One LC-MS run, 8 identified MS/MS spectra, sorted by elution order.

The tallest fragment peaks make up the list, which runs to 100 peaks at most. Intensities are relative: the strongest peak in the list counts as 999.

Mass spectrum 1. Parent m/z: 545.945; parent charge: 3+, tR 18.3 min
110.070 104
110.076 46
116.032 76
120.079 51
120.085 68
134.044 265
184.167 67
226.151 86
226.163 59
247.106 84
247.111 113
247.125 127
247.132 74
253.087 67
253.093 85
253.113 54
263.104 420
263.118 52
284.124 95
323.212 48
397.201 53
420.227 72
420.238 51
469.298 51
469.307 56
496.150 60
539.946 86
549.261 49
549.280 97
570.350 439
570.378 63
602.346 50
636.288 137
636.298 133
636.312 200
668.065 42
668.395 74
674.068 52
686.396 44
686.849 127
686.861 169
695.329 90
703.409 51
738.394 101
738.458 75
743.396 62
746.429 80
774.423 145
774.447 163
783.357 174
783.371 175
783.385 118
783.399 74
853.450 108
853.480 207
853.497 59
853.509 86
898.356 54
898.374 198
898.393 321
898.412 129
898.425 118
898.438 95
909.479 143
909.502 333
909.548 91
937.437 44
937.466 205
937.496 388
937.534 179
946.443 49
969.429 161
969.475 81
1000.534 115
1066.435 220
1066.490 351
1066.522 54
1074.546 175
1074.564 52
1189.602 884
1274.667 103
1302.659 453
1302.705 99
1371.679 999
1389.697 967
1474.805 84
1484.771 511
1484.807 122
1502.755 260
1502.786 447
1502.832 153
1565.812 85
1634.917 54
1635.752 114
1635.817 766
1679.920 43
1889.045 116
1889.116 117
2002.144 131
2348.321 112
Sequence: FQRGLTAYHDISLD
Match confidence: 99%
Peak assignments: immonium H at 110.070, y1-H2O at 116.032, immonium F at 120.079, y1 at 134.044, y2 at 247.132, parent-H2O+++ at 539.946, b5 at 602.346, b12-NH3++ at 686.849, b12++ at 695.329, b6 at 703.409, b13-NH3++ at 743.396, a7 at 746.429, b7 at 774.423, a8 at 909.502, b8 at 937.496, b9 at 1074.546, b10 at 1189.602, a11 at 1274.667, b11 at 1302.659, b12-H2O at 1371.679, b12 at 1389.697, a13 at 1474.805, b13-H2O at 1484.771, b13 at 1502.786, parent at 1635.817

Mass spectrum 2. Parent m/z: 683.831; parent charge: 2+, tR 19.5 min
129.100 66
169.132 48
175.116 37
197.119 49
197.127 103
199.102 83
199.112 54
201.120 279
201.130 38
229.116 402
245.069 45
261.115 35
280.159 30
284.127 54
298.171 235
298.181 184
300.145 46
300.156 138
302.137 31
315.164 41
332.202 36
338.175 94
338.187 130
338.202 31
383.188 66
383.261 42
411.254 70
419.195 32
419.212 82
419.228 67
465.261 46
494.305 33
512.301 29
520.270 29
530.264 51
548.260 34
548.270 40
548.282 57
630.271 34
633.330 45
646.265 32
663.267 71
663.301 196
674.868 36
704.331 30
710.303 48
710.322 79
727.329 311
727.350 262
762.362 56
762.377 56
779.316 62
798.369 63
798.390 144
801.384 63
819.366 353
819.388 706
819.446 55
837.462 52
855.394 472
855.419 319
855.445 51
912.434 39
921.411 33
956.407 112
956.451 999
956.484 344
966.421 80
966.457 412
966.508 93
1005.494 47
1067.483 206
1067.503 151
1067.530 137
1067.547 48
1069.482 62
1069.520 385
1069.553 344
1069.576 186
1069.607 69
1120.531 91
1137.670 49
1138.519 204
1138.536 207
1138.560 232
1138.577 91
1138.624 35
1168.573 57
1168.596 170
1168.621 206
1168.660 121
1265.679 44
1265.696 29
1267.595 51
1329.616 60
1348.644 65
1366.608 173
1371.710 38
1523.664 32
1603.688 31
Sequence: VTPSYDATAVTNQ
Match confidence: 90%
Peak assignments: b2 at 201.120, y2 at 261.115, b3-H2O at 280.159, b3 at 298.181, b5-H2O at 530.264, b5 at 548.270, y6 at 633.330, b6 at 663.301, y7 at 704.331, y8-H2O at 801.384, y8 at 819.388, b10 at 1005.494, y10 at 1069.482, y12 at 1267.595

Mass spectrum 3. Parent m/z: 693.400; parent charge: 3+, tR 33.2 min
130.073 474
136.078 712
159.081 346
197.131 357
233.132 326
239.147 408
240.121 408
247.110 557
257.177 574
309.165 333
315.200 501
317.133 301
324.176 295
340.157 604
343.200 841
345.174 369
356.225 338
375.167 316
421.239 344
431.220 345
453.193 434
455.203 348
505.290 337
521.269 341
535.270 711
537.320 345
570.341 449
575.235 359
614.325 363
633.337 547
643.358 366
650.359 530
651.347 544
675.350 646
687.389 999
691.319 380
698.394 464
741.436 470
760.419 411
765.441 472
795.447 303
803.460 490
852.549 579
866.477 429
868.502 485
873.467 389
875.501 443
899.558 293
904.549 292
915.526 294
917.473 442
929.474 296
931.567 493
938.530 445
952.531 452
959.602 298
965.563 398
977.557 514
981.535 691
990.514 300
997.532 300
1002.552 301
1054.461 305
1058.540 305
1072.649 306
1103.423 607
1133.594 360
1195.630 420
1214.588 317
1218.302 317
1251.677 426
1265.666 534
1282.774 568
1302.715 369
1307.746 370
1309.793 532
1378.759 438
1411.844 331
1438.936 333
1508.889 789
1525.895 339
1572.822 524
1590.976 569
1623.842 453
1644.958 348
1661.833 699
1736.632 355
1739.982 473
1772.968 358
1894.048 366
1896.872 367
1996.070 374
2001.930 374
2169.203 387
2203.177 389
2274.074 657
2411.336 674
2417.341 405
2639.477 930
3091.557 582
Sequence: VSRQVLIYLARELAAGYR
Match confidence: 90%
Peak assignments: immonium Y at 136.078, b3 at 343.200, b5 at 570.341, y6-NH3 at 633.337, y6 at 650.359, parent-H2O+++ at 687.389, y12++ at 698.394, y14-H2O++ at 795.447, y15++ at 868.502, y8-H2O at 917.473, a8 at 931.567, b17++ at 952.531, b8 at 959.602, y17-NH3++ at 981.535, b9 at 1072.649, y11-NH3 at 1265.666, b11-NH3 at 1282.774, y12-NH3 at 1378.759, b12-NH3 at 1411.844, y13 at 1508.889

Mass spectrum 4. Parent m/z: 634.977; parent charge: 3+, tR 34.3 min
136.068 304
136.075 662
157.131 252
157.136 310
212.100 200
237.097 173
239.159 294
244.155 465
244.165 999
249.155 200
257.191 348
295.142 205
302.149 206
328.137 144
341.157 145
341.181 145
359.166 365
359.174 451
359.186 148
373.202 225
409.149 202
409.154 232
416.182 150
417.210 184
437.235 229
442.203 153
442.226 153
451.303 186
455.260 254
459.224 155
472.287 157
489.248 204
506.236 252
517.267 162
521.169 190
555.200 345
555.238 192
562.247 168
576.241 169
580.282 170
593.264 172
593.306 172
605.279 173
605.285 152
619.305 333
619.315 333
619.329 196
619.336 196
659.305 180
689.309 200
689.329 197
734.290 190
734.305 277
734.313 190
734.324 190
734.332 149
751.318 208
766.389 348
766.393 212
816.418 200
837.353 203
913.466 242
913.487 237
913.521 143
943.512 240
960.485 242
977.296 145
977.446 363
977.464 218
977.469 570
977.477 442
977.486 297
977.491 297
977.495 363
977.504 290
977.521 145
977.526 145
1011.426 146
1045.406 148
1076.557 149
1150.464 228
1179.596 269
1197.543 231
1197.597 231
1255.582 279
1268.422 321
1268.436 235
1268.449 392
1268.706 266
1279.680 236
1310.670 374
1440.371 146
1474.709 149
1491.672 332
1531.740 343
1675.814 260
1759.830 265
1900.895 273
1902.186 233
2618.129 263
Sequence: AIYNMIGYPNFIM(ox)DPK
Match confidence: 99%
Peak assignments: immonium Y at 136.075, a2 at 157.136, y2 at 244.165, int(MIG) at 302.149, y3-H2O at 341.181, int(NMI) at 359.174, y3 at 359.186, int(YNM) at 409.154, y4-CH4SO at 442.226, y8++ at 489.248, y4 at 506.236, y9-NH3++ at 562.247, b5-NH3 at 576.241, b5 at 593.264, y5 at 619.315, b6-NH3 at 689.329, int(PNFIM(ox)D) at 734.324, y6 at 766.389, y7-CH4SO at 816.418, y8-CH4SO at 913.487, y8-NH3 at 960.485, y8 at 977.477, y9-CH4SO at 1076.557, y10-H2O at 1179.596, y10 at 1197.543, y11 at 1310.670

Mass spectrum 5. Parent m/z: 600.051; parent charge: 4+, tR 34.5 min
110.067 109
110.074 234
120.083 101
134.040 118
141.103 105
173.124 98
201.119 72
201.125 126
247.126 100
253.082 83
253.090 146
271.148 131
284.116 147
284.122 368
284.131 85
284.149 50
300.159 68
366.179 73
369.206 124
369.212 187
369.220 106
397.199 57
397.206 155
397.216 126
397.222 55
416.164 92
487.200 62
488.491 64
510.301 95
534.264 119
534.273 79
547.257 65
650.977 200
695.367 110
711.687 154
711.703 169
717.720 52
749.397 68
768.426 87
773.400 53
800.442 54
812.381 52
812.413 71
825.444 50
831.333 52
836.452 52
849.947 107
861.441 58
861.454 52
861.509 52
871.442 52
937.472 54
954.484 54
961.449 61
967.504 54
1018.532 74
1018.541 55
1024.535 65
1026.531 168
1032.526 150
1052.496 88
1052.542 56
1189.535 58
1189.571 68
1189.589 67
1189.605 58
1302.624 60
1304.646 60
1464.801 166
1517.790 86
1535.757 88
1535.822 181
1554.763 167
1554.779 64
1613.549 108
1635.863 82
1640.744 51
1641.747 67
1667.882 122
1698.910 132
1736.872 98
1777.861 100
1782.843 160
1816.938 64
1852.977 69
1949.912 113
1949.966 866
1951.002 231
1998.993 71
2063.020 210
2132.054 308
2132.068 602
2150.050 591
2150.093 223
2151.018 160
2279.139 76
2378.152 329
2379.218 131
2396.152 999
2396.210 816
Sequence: PADIIHDFQRGLTAYHDISLD
Match confidence: 99%
Peak assignments: immonium H at 110.074, immonium F at 120.083, y1 at 134.040, a2 at 141.103, y2 at 247.126, b3 at 284.122, int(ADI) at 300.159, int(IHD) at 366.179, a4 at 369.220, b4 at 397.206, int(YHD) at 416.164, int(AYHD) at 487.200, b5 at 510.301, b17+++ at 650.977, b19+++ at 717.720, b14++ at 768.426, b15++ at 849.947, b17-NH3++ at 967.504, b18++ at 1032.526, b13 at 1464.801, b14-H2O at 1517.790, b14 at 1535.822, y14 at 1635.863, b15 at 1698.910, b17 at 1951.002, b19 at 2151.018

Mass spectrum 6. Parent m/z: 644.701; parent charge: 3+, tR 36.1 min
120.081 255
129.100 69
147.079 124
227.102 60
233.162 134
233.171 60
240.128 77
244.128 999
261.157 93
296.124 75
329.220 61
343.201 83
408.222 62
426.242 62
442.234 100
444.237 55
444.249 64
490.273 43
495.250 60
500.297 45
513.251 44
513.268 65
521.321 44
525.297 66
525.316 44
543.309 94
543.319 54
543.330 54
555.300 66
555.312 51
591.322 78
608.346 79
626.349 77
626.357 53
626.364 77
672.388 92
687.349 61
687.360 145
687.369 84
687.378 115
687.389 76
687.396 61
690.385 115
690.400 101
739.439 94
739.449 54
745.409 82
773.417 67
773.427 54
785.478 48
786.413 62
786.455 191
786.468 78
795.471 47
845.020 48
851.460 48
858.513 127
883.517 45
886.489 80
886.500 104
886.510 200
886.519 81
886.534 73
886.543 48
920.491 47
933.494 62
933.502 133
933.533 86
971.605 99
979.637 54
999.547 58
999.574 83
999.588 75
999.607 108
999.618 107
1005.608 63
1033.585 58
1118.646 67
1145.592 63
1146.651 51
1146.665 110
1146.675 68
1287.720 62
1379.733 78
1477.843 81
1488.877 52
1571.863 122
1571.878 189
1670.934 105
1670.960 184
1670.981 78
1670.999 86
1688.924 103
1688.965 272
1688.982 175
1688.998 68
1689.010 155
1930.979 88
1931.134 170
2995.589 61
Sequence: LPSEKAIFLFVDKTVPQ
Match confidence: 99%
Peak assignments: immonium F at 120.081, y1 at 147.079, y2-NH3 at 227.102, y2 at 244.128, int(KTV) at 329.220, y3 at 343.201, int(FLF) at 408.222, y4-H2O at 426.242, int(PSEK) at 442.234, y4 at 444.249, int(FVDK) at 490.273, b9++ at 500.297, int(PSEKA) at 513.268, int(IFLF) at 521.321, b5 at 555.312, b6-H2O at 608.346, b6 at 626.349, b12-NH3++ at 672.388, y6 at 687.369, b7 at 739.439, y7 at 786.455, b14++ at 795.471, a8 at 858.513, b8 at 886.500, y8 at 933.502, a9 at 971.605, b9 at 999.588, b10 at 1146.651, b13 at 1488.877, b14-H2O at 1571.878, b15-H2O at 1670.960, b15 at 1688.965

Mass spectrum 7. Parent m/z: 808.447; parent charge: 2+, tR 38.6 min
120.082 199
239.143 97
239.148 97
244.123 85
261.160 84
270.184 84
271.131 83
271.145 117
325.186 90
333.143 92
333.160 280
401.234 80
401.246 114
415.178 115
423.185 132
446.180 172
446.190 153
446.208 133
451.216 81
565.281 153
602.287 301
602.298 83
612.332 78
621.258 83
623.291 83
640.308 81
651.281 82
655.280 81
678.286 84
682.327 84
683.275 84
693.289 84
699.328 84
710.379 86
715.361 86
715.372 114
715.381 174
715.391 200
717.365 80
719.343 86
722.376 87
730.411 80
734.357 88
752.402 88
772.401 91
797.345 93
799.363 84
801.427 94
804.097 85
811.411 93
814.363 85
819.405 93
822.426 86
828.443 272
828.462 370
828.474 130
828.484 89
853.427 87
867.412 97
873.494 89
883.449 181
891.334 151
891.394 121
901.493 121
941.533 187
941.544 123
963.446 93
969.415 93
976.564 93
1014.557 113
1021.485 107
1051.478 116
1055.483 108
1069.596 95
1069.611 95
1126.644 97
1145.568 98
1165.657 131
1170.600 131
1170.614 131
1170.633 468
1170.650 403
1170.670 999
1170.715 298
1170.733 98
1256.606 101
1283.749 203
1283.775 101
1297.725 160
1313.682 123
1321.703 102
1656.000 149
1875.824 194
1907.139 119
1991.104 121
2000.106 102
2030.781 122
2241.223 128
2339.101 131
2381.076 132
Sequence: ANFLTQILLRPGASD
Match confidence: 99%
Peak assignments: immonium F at 120.082, b3 at 333.160, y5 at 446.190, y6 at 602.287, y7 at 715.372, y8-NH3 at 811.411, y8 at 828.462, b8 at 901.493, y9 at 941.544, y10 at 1069.596, y11 at 1170.650, b10 at 1170.715, y12 at 1283.749

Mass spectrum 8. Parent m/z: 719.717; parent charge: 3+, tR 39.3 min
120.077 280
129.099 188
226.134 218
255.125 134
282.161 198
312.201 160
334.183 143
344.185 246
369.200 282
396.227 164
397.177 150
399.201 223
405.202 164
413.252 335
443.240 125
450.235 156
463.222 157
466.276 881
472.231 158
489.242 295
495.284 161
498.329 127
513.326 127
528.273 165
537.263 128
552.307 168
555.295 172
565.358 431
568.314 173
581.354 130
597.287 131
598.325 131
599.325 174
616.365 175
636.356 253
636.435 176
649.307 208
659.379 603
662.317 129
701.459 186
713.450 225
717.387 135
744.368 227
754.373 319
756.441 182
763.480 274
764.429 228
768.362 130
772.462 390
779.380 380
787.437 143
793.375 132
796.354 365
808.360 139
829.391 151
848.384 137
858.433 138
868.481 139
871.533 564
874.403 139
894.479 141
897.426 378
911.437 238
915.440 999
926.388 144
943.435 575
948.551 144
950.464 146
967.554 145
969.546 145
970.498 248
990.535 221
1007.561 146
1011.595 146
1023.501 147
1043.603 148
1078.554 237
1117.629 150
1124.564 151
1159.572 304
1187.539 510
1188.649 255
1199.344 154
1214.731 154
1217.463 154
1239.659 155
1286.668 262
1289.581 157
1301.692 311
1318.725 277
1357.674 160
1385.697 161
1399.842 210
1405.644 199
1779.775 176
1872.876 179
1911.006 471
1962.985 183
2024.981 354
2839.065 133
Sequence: SPRDPENFPFVVLGNKIDL
Match confidence: 90%
Peak assignments: int(LGNK) at 413.252, b8-H2O++ at 463.222, b8++ at 472.231, y6 at 659.379, a7 at 768.362, y7 at 772.462, b7 at 796.354, y8 at 871.533, a8 at 915.440, b8-NH3 at 926.388, b8 at 943.435, a10 at 1159.572, b10 at 1187.539, y11 at 1214.731, b12 at 1385.697, b17 at 1911.006

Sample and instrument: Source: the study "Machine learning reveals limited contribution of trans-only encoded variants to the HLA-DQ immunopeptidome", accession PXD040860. Sample origin: Homo sapiens. Conditions of this sample: run type: fraction series; strain: IHW09013; material: HLA-homozygous B lymphoblastoid cells; medium: RPMI with 15% fetal bovine serum and sodium pyruvate; extract: HLA-DQ-bound peptides (SPVL3 antibody affinity eluate); fraction: RP-HPLC fraction 26. Take into account that no protease digestion was applied to these peptides. Instrument of acquisition: TripleTOF 5600.